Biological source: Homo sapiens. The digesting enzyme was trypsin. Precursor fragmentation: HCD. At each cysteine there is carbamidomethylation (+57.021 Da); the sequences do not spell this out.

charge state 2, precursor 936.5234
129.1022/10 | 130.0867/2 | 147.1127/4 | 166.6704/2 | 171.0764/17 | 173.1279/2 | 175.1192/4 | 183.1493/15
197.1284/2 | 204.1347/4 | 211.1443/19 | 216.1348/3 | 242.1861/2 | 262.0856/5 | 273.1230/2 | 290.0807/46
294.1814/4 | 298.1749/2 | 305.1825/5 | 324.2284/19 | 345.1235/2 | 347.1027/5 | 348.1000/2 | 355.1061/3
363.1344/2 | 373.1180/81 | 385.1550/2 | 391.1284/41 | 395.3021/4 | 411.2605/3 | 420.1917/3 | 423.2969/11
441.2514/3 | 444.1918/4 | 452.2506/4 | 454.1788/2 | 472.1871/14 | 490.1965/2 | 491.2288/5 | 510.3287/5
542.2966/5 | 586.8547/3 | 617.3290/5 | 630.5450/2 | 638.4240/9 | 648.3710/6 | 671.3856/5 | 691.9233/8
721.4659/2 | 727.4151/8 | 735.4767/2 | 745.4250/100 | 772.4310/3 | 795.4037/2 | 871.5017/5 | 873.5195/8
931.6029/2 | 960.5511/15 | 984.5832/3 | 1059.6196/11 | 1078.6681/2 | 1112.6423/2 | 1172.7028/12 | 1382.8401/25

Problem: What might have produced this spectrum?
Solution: (carb)-DMTVPILVSKPPVFTGK
Est. probability: 0.99
Other candidates: none

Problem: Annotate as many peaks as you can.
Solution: 147.11 (y_1) | 204.13 (y_2) | 305.18 (y_3) | 452.25 (y_4) | 648.37 (y_6) | 745.43 (y_7) | 873.52 (y_8) | 960.55 (y_9) | 1059.62 (y_10) | 1172.70 (y_11) | 586.85 (y_11++) | 1382.84 (y_13) | 691.92 (y_13++) | 290.08 (b_2) | 391.13 (b_3) | 490.20 (b_4) | 129.10 (y_1-H2O) | 130.09 (y_1-NH3) | 727.42 (y_7-H2O) | 373.12 (b_3-H2O) | 472.19 (b_4-H2O) | 795.40 (b_7-H2O) | 262.09 (a_2) | 363.13 (a_3) | 183.15 (internal PI-CO) | 197.13 (internal VP) | 211.14 (internal PI) | 216.13 (internal SK) | 294.18 (internal PPV) | 298.17 (internal TVP) | 324.23 (internal PIL) | 411.26 (internal TVPI) | 423.30 (internal VPIL) | 441.25 (internal PPVF) | 510.33 (internal PILVS) | 542.30 (internal PPVFT) | 638.42 (internal PILVSK)

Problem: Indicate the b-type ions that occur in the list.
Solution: b2, b3 and b4.

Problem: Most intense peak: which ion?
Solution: The ion y_7 gives the peak at m/z 745.4250; it corresponds to the last 7 residues (PPVFTGK), charge 1+.

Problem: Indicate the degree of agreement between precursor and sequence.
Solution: Calculated m/z: 936.5186; error: +5.1 ppm.

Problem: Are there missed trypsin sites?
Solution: No, none.